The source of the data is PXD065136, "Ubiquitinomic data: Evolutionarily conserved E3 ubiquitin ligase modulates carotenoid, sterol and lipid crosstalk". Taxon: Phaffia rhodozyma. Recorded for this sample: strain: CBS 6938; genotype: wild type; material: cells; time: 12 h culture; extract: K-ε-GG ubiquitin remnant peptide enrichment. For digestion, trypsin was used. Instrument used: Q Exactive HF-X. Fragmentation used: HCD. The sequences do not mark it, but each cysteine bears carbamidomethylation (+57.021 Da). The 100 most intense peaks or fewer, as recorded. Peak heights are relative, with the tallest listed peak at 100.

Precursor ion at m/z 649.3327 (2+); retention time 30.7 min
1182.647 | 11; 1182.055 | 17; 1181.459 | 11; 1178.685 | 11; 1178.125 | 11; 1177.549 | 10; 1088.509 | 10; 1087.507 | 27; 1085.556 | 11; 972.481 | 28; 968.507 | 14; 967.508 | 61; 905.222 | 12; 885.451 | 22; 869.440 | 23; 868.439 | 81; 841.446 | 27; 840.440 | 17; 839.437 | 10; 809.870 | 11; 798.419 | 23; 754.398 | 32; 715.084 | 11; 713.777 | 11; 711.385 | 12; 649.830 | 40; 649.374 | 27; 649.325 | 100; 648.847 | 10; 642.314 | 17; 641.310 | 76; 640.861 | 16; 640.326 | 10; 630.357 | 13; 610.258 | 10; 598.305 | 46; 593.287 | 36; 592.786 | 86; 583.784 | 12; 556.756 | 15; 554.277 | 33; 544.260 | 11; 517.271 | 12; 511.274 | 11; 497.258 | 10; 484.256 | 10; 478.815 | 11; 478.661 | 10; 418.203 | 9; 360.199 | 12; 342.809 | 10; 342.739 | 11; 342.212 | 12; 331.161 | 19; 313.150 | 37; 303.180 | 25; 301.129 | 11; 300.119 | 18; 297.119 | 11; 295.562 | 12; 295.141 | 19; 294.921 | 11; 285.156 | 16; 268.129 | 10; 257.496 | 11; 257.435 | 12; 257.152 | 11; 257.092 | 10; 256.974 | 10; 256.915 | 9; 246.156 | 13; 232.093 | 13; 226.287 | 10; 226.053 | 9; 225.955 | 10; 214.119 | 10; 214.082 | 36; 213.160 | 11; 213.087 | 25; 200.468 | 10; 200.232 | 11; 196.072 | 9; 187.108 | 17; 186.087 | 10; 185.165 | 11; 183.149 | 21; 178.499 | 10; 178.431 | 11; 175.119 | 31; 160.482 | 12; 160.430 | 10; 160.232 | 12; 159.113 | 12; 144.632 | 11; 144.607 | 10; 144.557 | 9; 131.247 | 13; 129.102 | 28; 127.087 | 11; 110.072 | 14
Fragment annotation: 175.119 y1 +R, 246.156 y2 +A, 511.274 y5 +GAH, 598.305 y6 +S, 711.385 y7 +L, 798.419 y8 +S, 885.451 y9 +S, 972.481 y10 +S, 1087.507 y11 +D, 544.260 y11²⁺, 592.786 y12²⁺ +P, 868.439 y9-NH3, 583.784 y12-H2O²⁺, 183.149 a2, 640.326 precursor-H2O²⁺, 649.325 precursor²⁺, 300.119 int. PDS, 110.072 immonium H, 593.287 y12²⁺ M+1, 649.830 precursor²⁺ M+1, 869.440 y9-NH3 M+1, 1088.509 y11 M+1
Match: LPDSSSLSGAHAR [0.90]
Modifications: none
Formula: C53H88N18O20
Calculated monoisotopic mass: 1296.6422 Da
Mass error: +6.6 ppm
Taxon: Phaffia rhodozyma
Neutral mass: 1296.651 Da
Stretches of unproven order: G9-H11